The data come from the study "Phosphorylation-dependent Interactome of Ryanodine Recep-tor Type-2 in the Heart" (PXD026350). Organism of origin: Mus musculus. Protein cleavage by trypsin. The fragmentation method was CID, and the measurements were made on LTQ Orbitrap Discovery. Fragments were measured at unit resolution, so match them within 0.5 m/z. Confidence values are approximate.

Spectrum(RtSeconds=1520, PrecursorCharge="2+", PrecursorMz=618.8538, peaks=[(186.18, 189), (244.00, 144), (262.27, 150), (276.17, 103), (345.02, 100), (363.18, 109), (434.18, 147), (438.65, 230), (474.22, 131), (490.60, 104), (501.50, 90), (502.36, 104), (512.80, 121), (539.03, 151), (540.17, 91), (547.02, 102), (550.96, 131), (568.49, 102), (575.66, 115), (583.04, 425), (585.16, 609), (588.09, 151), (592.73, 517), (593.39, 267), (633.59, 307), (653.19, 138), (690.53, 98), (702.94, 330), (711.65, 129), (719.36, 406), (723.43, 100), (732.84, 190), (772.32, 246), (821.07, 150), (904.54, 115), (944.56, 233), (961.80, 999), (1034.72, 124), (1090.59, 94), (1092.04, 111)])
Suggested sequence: FKGK(cam)ATLTADK
Assignment confidence: 0.70
Close rivals: something else, 0.30
Measured neutral mass: 1235.693 Da
Marked peaks: 961.80 y9; 719.36 y7; 944.56 y9-NH3; 262.27 y2; 434.18 y4; 904.54 y8 or b8; 276.17 b2; 690.53 b6; 1090.59 b10; 501.50 b4-NH3